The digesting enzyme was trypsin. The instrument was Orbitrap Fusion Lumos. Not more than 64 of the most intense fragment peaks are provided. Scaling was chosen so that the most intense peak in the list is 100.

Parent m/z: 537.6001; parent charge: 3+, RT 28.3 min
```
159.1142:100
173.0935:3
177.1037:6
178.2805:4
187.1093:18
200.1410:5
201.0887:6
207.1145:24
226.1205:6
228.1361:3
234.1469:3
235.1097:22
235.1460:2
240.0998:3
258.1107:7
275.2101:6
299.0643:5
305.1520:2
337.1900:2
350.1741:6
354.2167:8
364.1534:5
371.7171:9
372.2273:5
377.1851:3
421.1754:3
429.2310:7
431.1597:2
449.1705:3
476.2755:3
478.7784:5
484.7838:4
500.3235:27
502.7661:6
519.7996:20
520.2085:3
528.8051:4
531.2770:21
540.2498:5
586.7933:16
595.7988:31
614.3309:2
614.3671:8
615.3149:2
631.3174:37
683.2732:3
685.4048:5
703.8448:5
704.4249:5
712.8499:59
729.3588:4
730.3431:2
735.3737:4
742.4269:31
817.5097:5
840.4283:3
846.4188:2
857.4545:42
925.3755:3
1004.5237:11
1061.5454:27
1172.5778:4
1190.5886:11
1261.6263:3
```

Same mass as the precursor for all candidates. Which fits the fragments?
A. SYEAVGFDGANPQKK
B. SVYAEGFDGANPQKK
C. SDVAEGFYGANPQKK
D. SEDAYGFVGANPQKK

SVYAEGFDGANPQKK (B).

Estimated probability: 0.99
Matched peaks:
275.2101,y2
500.3235,y4
614.3671,y5
685.4048,y6
742.4269,y7
371.7171,y7 2+
857.4545,y8
429.2310,y8 2+
1004.5237,y9
502.7661,y9 2+
1061.5454,y10
531.2770,y10 2+
1190.5886,y11
595.7988,y11 2+
1261.6263,y12
631.3174,y12 2+
712.8499,y13 2+
187.1093,b2
350.1741,b3
840.4283,y8-NH3
1172.5778,y11-H2O
586.7933,y11-H2O 2+
703.8448,y13-H2O 2+
159.1142,a2
173.0935,int. AE-CO
201.0887,int. AE
207.1145,int. YA-CO
226.1205,int. PQ
235.1097,int. YA
240.0998,int. AEG-H2O
258.1107,int. AEG
354.2167,int. PQK
364.1534,int. YAE
421.1754,int. YAEG
449.1705,int. EGFD